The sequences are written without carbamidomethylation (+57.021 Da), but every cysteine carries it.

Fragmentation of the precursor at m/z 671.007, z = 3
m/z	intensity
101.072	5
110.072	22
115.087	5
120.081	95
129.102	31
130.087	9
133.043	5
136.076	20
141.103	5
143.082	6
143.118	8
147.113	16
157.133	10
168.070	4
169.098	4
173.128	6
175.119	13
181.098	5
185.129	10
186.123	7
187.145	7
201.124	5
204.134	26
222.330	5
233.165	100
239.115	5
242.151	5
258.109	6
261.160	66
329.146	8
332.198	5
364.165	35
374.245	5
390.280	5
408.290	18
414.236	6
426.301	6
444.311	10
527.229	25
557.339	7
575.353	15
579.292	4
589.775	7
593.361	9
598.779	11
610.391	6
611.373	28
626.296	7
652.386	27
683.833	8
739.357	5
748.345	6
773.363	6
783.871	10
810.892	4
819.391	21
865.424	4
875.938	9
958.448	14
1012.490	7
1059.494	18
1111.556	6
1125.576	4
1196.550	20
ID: LFIAAEGIHTGQFVYCGK (confidence 99%)
Intensity explained: 73%
Protein match: Large ribosomal subunit protein uL2 (RPL8, P62917)
Protein positions: 75-92
Order not shown by the fragments: L1-F2, A5-E6, G7-I8, G11-Q12
Explained peaks: 147.113 = y1, 204.134 = y2, 364.165 = y3, 527.229 = y4, 626.296 = y5, 773.363 = y6, 958.448 = y8, 1059.494 = y9, 1196.550 = y10, 598.779 = y10 2+, 683.833 = y12 2+, 783.871 = y14 2+, 819.391 = y15 2+, 875.938 = y16 2+, 261.160 = b2, 374.245 = b3, 129.102 = y1-H2O, 130.087 = y1-NH3, 186.123 = y2-H2O, 589.775 = y10-H2O 2+, 233.165 = a2, 115.087 = internal AA-CO, 143.082 = internal AA, 157.133 = internal IA-CO, 185.129 = internal IA, 239.115 = internal HT, 258.109 = internal AEG, 329.146 = internal AAEG, 332.198 = internal FIA, 101.072 = Q immonium, 110.072 = H immonium, 120.081 = F immonium, 133.043 = C(cam) immonium, 136.076 = Y immonium

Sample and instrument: Sample source (organism): Homo sapiens. Conditions of this sample: material: liver tissue; method: LC-MS/MS, Q Exactive HF. The method of fragmentation was HCD.